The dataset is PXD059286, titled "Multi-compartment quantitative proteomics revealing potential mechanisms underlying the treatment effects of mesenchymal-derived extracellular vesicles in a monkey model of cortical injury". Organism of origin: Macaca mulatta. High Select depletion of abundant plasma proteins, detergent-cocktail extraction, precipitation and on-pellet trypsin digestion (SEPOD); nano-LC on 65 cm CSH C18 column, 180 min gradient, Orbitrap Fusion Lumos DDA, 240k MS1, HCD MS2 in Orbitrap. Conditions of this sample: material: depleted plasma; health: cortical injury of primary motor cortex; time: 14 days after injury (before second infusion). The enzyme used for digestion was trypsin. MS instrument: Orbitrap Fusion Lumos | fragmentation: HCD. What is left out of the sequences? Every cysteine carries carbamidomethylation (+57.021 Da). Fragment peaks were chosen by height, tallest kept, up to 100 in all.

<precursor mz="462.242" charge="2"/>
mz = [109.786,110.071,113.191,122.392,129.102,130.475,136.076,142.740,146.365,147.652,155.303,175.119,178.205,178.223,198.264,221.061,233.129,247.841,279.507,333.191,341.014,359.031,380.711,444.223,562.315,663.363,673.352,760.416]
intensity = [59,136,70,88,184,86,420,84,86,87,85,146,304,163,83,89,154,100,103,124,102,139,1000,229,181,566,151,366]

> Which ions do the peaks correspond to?
immonium Y: 136.076
y1: 175.119
a2: 233.129
y6(2+): 380.711
y4: 562.315
y5: 663.363
y6: 760.416

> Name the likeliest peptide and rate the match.
YPTCVKR
Estimated confidence: high, 95%

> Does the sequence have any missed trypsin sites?
1; cleavage was missed after K6.

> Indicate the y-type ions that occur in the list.
y1, y4, y5 and y6.

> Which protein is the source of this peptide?
Complement factor H (CFH, H9H3P6), residues 1225 to 1231; number of other genes with the same peptide: 2.